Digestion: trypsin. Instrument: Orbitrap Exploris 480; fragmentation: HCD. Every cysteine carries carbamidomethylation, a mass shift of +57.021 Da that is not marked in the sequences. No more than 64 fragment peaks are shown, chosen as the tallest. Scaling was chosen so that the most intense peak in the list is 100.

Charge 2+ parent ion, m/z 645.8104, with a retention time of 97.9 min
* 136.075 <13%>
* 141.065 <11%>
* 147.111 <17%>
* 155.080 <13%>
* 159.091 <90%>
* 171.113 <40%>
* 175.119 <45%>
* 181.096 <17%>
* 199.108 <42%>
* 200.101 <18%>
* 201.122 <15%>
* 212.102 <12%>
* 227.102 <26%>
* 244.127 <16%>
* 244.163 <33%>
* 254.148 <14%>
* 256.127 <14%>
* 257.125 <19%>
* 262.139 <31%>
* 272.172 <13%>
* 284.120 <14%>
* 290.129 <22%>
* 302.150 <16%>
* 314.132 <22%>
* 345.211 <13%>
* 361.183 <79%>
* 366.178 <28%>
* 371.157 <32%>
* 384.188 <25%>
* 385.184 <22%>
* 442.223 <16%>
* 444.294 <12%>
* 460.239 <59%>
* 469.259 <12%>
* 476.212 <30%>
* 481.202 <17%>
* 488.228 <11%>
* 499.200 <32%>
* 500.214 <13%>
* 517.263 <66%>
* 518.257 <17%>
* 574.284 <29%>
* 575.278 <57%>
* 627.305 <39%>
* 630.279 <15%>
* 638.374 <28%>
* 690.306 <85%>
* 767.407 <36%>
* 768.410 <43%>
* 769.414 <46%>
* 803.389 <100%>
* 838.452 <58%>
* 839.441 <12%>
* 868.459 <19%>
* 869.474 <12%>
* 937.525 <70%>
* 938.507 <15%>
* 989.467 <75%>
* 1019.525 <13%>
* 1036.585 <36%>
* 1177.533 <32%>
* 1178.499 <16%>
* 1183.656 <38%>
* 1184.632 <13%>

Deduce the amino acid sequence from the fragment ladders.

From precursor m/z 645.8104 and charge 2+, the neutral mass comes to 1289.606 Da.

y fragments, read from the C-terminus, starting with one water and one proton (19.018):
y1 175.119: +156.101 = R
y? 361.183: +186.064 = a gap that may be W, or A + D, or E + G (this step gives no order)
y? 476.212: +115.029 = a mass that would fit D
y? 575.278: +99.066 = V
y? 690.306: +115.028 = D
y? 803.389: +113.083 = L/I
y? 989.467: +186.078 = W
y? 1177.533: +188.066 = a gap that may be G + M, or S + T (this step gives no order)
MH+ exceeds the last y ion by 113.08, corresponding to L/I

b series (read from the N-terminus; start 1.007, a proton):
b2 171.113: +170.106 = a gap that may be A + V, or G + L/I (this step gives no order)
b3 302.150: +131.037 = M
b4 488.228: +186.078 = W

Joining the ladders at b 171.113 and y 1177.533: 57.03 = G

The steps fix LGMWLDV<gap 115.029><gap 186.064>R, where a mass stands for residues that they leave open. L = Leu or Ile.

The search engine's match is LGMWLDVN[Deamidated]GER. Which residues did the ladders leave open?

- N[Deamidated]: calculated 115.027, observed 115.029
- GE: calculated 186.064, observed 186.064
Its calculated mass is 1289.607 Da, and the precursor gives 1289.606.

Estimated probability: 99%
Peak labels:
175.119 → y1
361.183 → y3
476.212 → y4
575.278 → y5
690.306 → y6
803.389 → y7
989.467 → y8
1177.533 → y10
171.113 → b2
302.150 → b3
488.228 → b4
460.239 → a4
159.091 → Imm-W